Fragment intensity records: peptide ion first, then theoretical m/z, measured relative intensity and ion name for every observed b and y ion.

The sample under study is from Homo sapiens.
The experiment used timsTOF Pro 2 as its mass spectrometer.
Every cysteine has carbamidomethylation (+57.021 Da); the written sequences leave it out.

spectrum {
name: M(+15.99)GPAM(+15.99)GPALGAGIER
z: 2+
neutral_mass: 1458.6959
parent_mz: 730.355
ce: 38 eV
      m/z     Abund     label
   373.15     0.555        b4
   520.19     0.469        b5
   577.21     0.078        b6
   602.33     0.516        y6
   674.26     0.430        b7
   715.41     1.000        y7
   745.30     0.922        b8
   786.45     0.531        y8
   858.38     0.375        b9
   883.50     0.078        y9
   915.41     0.477       b10
   940.52     0.484       y10
   986.44     0.164       b11
  1043.46     0.234       b12
  1087.56     0.461       y11
  1156.55     0.539       b13
  1158.59     0.180       y12
  1255.65     0.094       y13
  1312.67     0.258       y14
}

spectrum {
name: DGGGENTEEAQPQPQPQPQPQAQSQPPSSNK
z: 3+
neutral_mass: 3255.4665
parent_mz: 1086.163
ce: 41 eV
      m/z     Abund     label
   348.19     0.517        y3
   629.33     0.738        y6
   634.82     0.469     y12++
   747.37     0.834     y14++
   760.27     0.462        b8
   859.93     1.000     y16++
   889.32     0.166        b9
  1043.51     0.262       y10
  1085.04     0.290     y20++
  1088.41     0.717       b11
  1149.07     0.627     y21++
  1184.59     0.317     y22++
  1268.62     0.200       y12
  1313.52     0.338       b13
  1538.64     0.062       b15
}

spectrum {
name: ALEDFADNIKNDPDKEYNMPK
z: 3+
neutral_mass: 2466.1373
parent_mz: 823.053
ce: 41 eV
      m/z     Abund     label
   429.20     0.648        b4
   561.27     0.720      y9++
   576.27     0.648        b5
   647.30     0.816        b6
   652.31     0.592        y5
   675.80     0.576     y11++
   722.34     1.000     b13++
   781.35     0.632        y6
   796.39     0.640     y13++
   853.41     0.512     y14++
   910.93     0.408     y15++
   946.45     0.704     y16++
   989.96     0.720     b17++
  1019.98     0.464     y17++
  1077.49     0.720     y18++
  1121.53     0.184        y9
  1142.02     0.568     y19++
  1198.56     0.360     y20++
  1346.62     0.336       b12
}

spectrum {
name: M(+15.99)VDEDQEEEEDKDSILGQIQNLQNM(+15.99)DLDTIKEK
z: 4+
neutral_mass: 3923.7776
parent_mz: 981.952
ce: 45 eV
      m/z     Abund     label
   362.14     0.587        b3
   404.25     0.793        y3
   491.18     1.000        b4
   606.21     0.739        b5
   618.38     0.652        y5
   733.41     0.359        y6
   734.27     0.402        b6
   846.49     0.272        y7
   848.31     0.913     b14++
   853.42     0.707     y14++
   863.31     0.228        b7
   909.97     0.750     y15++
   961.52     0.120        y8
   974.00     0.674     y16++
  1002.51     0.859     y17++
  1108.56     0.609        y9
  1216.62     0.522     y21++
  1222.60     0.674       y10
  1280.67     0.359     y22++
  1350.66     0.826       y11
  1463.74     0.696       y12
}